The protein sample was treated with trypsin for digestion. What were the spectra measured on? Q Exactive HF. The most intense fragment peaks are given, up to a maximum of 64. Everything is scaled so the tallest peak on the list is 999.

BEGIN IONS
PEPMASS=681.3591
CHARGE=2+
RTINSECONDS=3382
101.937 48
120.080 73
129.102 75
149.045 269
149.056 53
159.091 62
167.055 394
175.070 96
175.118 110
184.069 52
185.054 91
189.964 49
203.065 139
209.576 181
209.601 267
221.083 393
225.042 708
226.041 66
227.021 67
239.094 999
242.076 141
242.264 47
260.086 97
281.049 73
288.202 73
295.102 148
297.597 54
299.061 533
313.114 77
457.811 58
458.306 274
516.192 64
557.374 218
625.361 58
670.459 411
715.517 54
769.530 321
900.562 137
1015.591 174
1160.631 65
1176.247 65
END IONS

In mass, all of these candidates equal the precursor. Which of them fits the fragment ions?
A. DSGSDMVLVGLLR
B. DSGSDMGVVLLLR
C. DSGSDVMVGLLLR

Choice A (DSGSDMVLVGLLR).

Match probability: 0.99
Fragment ions: 175.12 is y1 +R, 288.20 is y2 +L, 458.31 is y4 +GL, 557.37 is y5 +V, 670.46 is y6 +L, 769.53 is y7 +V, 900.56 is y8 +M, 1015.59 is y9 +D, 203.07 is b2 +DS, 260.09 is b3 +G, 185.05 is b2-18, 242.08 is b3-18, 175.07 is a2